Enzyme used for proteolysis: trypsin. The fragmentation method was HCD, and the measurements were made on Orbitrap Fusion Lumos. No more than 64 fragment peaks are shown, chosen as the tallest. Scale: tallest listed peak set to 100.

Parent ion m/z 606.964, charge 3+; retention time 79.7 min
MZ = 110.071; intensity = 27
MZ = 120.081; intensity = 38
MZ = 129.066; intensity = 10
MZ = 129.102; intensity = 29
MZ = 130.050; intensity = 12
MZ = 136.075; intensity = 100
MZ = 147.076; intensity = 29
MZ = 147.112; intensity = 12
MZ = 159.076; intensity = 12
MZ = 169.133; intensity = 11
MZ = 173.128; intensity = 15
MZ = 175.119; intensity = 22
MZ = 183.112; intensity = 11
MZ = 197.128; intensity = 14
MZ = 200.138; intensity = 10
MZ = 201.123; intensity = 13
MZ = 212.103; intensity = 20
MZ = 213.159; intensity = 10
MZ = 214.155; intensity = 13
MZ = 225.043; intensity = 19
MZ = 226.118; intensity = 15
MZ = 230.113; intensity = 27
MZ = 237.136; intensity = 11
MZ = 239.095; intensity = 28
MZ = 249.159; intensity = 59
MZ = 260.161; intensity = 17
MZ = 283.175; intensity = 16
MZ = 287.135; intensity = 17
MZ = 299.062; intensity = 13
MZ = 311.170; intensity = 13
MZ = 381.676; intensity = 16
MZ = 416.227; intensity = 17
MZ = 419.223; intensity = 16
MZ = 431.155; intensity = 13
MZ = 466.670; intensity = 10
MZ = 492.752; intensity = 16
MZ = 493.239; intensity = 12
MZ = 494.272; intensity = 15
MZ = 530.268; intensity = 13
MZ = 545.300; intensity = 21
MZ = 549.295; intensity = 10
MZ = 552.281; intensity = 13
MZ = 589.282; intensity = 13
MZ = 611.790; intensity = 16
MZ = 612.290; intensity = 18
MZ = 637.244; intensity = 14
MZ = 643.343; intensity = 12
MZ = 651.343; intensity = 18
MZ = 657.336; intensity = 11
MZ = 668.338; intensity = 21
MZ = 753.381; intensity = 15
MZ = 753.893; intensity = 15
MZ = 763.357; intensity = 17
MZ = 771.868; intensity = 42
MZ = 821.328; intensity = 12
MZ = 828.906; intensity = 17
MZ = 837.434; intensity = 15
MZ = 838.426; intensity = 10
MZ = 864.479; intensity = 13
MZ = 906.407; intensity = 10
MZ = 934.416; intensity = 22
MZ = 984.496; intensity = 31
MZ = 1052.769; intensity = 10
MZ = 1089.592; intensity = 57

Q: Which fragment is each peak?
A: 175.119 is y1+, 416.227 is y4+, 530.268 is y5+, 643.343 is y6+, 837.434 is y7+, 419.223 is y7++, 984.496 is y8+, 492.752 is y8++, 549.295 is y9++, 771.868 is y13++, 763.357 is y13-NH3++, 249.159 is a2+, 110.071 is imm H, 120.081 is imm F, 136.075 is imm Y

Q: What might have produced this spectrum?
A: YLDDNTIFH(+57.02)LNPSGR, probability 90%

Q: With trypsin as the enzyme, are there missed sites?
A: No missed sites.